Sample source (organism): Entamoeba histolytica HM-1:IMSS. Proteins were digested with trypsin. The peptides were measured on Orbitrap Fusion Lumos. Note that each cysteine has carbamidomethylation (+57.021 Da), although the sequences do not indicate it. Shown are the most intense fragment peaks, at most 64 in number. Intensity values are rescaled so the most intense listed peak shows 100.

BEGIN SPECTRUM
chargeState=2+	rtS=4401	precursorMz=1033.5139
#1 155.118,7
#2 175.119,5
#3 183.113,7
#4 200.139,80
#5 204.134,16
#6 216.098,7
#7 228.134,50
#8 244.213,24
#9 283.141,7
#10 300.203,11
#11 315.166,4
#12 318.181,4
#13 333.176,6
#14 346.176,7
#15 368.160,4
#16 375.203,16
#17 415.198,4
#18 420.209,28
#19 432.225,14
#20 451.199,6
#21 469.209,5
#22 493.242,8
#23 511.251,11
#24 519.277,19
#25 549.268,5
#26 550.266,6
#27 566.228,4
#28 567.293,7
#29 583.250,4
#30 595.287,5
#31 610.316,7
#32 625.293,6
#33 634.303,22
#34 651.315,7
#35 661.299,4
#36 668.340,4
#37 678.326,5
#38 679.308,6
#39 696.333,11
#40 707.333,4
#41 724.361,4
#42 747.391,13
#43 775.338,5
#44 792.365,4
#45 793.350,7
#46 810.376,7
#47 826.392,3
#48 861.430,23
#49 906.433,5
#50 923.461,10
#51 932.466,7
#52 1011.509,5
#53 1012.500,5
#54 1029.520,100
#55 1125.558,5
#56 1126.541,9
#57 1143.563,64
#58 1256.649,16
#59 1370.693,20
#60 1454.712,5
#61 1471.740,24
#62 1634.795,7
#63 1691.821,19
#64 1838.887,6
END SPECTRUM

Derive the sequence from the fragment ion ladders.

Precursor record: m/z 1033.5139 | charge 2+ | neutral mass 2065.013 Da.

y series, C-terminal residue first, counted from water plus a proton (19.018):
y2 204.134: +185.116 = a gap consistent with G + K
y3 333.176: +129.042 = E
y4 420.209: +87.033 = S
y5 519.277: +99.068 = V
y6 634.303: +115.026 = D
y7 747.391: +113.088 = L/I
y8 861.430: +114.039 = N
y9 932.466: +71.036 = A
y10 1029.520: +97.054 = P
y11 1143.563: +114.043 = N
y12 1256.649: +113.086 = L/I
y13 1370.693: +114.044 = N
y14 1471.740: +101.047 = T
y15 1634.795: +163.055 = Y
y16 1691.821: +57.026 = G
y17 1838.887: +147.066 = F
Beyond the last y ion, up to the whole peptide (MH+): 227.13 = a gap consistent with A + R, or L/I + N, or Q + V

b ladder from the N-terminus, baseline proton = 1.007:
b2 228.134: +227.127 = a gap consistent with A + R, or L/I + N, or Q + V
b3 375.203: +147.069 = F
b4 432.225: +57.022 = G
b5 595.287: +163.062 = Y
b6 696.333: +101.046 = T
b7 810.376: +114.043 = N
b8 923.461: +113.085 = L/I

From these steps alone: [gap 227.127]FGYTNLNPANLDVSE[gap 185.116]. Read L as L or I.

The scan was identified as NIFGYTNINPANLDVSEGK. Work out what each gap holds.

NI weighs 227.127, for the gap of 227.127.
GK weighs 185.116, for the gap of 185.116.
The peptide's calculated mass is 2065.012 Da.

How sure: 0.99
Assignments: 204.134: y2, 333.176: y3, 420.209: y4, 519.277: y5, 634.303: y6, 747.391: y7, 861.430: y8, 932.466: y9, 1029.520: y10, 1143.563: y11, 1256.649: y12, 1370.693: y13, 1471.740: y14, 1634.795: y15, 1691.821: y16, 1838.887: y17, 228.134: b2, 375.203: b3, 432.225: b4, 595.287: b5, 696.333: b6, 810.376: b7, 923.461: b8, 315.166: y3-H2O, 1011.509: y10-H2O, 1012.500: y10-NH3, 1125.558: y11-H2O, 1126.541: y11-NH3, 1454.712: y14-NH3, 415.198: b4-NH3, 678.326: b6-H2O, 679.308: b6-NH3, 792.365: b7-H2O, 793.350: b7-NH3, 906.433: b8-NH3, 200.139: a2, 567.293: a5, 668.340: a6, 216.098: int(TN), 283.141: int(NPA), 318.181: int(IFG), 368.160: int(FGY), 469.209: int(FGYT), 511.251: int(PANLD), 610.316: int(PANLDV)